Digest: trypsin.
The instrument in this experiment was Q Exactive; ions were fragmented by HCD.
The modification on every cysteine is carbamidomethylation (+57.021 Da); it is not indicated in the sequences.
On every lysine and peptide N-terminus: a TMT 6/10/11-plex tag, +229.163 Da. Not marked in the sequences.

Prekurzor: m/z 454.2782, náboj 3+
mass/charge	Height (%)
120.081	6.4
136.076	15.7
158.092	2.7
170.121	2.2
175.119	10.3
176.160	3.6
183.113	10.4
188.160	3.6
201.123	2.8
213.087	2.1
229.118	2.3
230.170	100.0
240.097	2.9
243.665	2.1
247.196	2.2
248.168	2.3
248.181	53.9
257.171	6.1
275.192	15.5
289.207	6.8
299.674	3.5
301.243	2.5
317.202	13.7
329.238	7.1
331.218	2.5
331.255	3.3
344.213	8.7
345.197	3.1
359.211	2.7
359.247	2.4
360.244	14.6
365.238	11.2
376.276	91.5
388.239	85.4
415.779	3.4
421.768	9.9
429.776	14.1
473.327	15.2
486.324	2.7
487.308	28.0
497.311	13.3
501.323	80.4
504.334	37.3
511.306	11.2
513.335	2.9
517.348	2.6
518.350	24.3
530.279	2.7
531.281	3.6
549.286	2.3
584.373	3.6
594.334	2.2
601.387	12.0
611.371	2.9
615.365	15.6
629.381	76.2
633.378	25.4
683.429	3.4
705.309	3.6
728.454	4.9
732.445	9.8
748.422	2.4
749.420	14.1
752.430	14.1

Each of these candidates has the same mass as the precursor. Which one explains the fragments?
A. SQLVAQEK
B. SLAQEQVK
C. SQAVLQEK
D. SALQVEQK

D. The b and y ion matches total 4 for A, 5 for B, 5 for C and 9 for D.

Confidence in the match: 99%
Fragment assignments:
201.123 internal VE-CO
229.118 internal VE
230.170 whole tag
289.207 a1
317.202 b1
359.247 y1-NH3
360.244 a2
376.276 y1
388.239 b2
473.327 a3
486.324 y2-H2O
487.308 y2-NH3
501.323 b3
504.334 y2
601.387 a4
611.371 b4-H2O
615.365 y3-H2O
629.381 b4
633.378 y3
728.454 b5
732.445 y4